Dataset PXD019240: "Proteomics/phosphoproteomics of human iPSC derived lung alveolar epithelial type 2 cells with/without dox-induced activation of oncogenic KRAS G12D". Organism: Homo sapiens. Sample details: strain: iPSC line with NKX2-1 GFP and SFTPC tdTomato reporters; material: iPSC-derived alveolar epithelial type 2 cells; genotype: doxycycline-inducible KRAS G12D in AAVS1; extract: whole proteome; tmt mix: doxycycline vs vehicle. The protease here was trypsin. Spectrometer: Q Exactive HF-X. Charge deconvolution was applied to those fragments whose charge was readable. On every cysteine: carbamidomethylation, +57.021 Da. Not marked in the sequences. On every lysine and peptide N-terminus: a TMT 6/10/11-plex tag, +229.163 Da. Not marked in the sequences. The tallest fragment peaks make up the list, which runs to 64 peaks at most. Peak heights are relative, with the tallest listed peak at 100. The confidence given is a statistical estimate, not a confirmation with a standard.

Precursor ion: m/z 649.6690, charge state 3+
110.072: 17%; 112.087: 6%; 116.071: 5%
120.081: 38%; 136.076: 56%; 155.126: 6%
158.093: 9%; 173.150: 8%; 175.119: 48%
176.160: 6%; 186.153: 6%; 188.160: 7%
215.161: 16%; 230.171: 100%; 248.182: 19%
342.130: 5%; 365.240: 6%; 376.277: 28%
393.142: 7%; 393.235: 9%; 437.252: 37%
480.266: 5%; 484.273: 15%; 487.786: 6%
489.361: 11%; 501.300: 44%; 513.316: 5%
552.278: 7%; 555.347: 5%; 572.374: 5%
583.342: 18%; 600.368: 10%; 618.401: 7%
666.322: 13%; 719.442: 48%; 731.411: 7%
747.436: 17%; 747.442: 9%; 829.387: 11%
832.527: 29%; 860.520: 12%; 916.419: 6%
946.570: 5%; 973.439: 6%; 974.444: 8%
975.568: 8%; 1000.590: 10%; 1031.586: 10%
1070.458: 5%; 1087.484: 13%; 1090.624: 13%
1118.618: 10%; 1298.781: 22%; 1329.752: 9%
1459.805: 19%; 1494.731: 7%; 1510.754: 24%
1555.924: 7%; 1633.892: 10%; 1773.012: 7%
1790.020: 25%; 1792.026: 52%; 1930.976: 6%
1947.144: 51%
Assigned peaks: 175.119 -> y1; 437.252 -> y3; 552.278 -> y4; 666.322 -> y5; 829.387 -> y6; 916.419 -> y7; 973.439 -> y8; 1087.484 -> y9; 501.300 -> b2; 600.368 -> b3; 747.436 -> b4; 860.520 -> b5; 487.786 -> b6²⁺; 1031.586 -> b7; 1118.618 -> b8; 1510.754 -> b11; 158.093 -> y1-NH3; 1070.458 -> y9-NH3; 484.273 -> b2-NH3; 583.342 -> b3-NH3; 572.374 -> a3; 719.442 -> a4; 832.527 -> a5; 1090.624 -> a8; 393.142 -> int(YND); 112.087 -> imm R-NH3; 120.081 -> imm F; 136.076 -> imm Y; 230.171 -> intact tag
Proposed peptides:
* RDVFLNGSYNDYVR, 99%
Monoisotopic mass: 1945.9849 Da
Error: +0.1 ppm
Share of listed intensity explained: 59%
Cleavages seen: 11 of 13
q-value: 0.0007
Protein: YTH domain-containing protein 1 (YTHDC1, Q96MU7)
Protein positions: 581-594